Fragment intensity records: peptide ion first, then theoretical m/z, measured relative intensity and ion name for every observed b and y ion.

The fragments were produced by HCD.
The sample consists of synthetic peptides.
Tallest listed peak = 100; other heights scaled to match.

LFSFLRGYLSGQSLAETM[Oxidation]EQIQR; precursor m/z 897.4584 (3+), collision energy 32
175.119 64 y1
261.160 52 b2
303.178 84 y2
416.262 55 y3
544.320 45 y4
673.363 72 y5
764.445 31 b6
820.398 41 y6
921.446 75 y7
984.530 45 b8
1050.488 97 y8
1097.614 67 b9
1121.526 100 y9
1184.646 67 b10
1321.642 36 y11
1369.726 46 b12
1456.758 46 b13

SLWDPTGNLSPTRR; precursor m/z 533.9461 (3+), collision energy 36
175.119 9 y1
201.123 5 b2
365.222 1 y6^2
387.203 1 b3
422.243 1 y7^2
450.754 4 y8^2
501.278 7 y9^2
529.320 3 y4
549.804 100 y10^2
607.318 8 y11^2
616.353 2 y5
700.357 12 y12^2
729.437 1 y6
900.501 1 y8
1001.549 1 y9
1098.601 1 y10

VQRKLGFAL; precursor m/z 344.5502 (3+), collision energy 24
132.102 80 y1
203.139 10 y2
228.134 11 b2
313.211 2 b5^2
341.722 2 b6^2
384.235 5 b3
402.758 1 y7^2
415.256 36 b7^2
450.774 100 b8^2
466.787 11 y8^2
512.330 4 b4
625.414 5 b5
682.436 4 b6

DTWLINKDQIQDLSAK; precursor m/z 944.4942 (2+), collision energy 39
147.113 45 y1
217.082 19 b2
218.150 33 y2
305.182 55 y3
403.161 100 b3
418.266 43 y4
516.245 38 b4
533.293 28 y5
573.312 6 y10^2
629.329 7 b5
661.352 27 y6
774.436 19 y7
902.494 12 y8
986.494 13 b8
1017.521 21 y9
1114.553 7 b9
1145.616 13 y10
1259.659 17 y11

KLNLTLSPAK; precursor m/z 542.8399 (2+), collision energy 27
147.113 28 y1
218.150 6 y2
242.186 15 b2
315.203 47 y3
356.229 5 b3
385.742 1 b7^2
402.235 23 y4
434.269 1 b8^2
469.313 9 b4
469.787 1 b9^2
478.792 2 y9^2
515.319 11 y5
570.361 5 b5
616.366 37 y6
683.445 11 b6
729.451 22 y7
770.477 31 b7
843.493 100 y8
867.530 2 b8
938.567 32 b9
956.578 83 y9

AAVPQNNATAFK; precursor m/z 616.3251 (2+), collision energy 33
143.081 19 b2
147.113 18 y1
242.150 10 b3
294.181 8 y2
365.218 2 y3
447.227 3 y8^2
466.266 5 y4
495.754 100 y9^2
545.288 7 y10^2
651.346 8 y6
765.389 19 y7
766.384 10 b8
893.448 9 y8
990.500 40 y9

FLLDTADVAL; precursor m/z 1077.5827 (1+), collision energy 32
203.139 3 y2
261.160 100 b2
302.207 1 y3
374.244 18 b3
489.271 30 b4
590.318 14 b5
661.356 10 b6
776.383 28 b7
875.451 4 b8
946.488 2 b9

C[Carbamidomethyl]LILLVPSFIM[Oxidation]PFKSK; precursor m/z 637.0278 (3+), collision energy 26
147.113 2 y1
234.145 4 y2
274.122 58 b2
377.202 2 y6^2
387.206 36 b3
433.744 2 y7^2
500.290 11 b4
599.320 100 y10^2
606.361 16 y5
613.374 10 b5
648.855 31 y11^2
705.397 22 y12^2
712.443 9 b6
753.396 10 y6
761.939 47 y13^2
818.481 46 y14^2
866.480 6 y7
875.023 2 y15^2
1013.549 2 y8
1100.581 4 y9
1197.634 56 y10
1296.702 2 y11

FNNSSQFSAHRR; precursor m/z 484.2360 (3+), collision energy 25
175.119 5 y1
262.119 18 b2
376.162 2 b3
387.212 2 y6^2
451.241 3 y7^2
494.757 22 y8^2
538.273 30 y9^2
595.295 100 y10^2
652.316 66 y11^2

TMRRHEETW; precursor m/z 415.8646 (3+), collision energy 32
205.097 54 y1
233.095 4 b2
273.152 8 b4^2
306.145 7 y2
341.682 28 b5^2
406.203 45 b6^2
470.725 91 b7^2
507.249 100 y7^2
521.248 21 b8^2
545.298 12 b4

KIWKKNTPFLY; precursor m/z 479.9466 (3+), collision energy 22
182.081 47 y1
242.186 1 b2
295.165 6 y2
428.266 1 b3
450.277 1 b7^2
498.803 1 b8^2
539.286 1 y4
556.361 1 b4
572.337 26 b9^2
598.827 1 y9^2
628.879 100 b10^2
655.369 3 y10^2
899.546 1 b7

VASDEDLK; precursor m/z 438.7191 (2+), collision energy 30
147.113 22 y1
171.113 40 b2
258.145 1 b3
260.197 48 y2
375.224 14 y3
504.266 21 y4
619.293 11 y5
706.325 100 y6
777.362 81 y7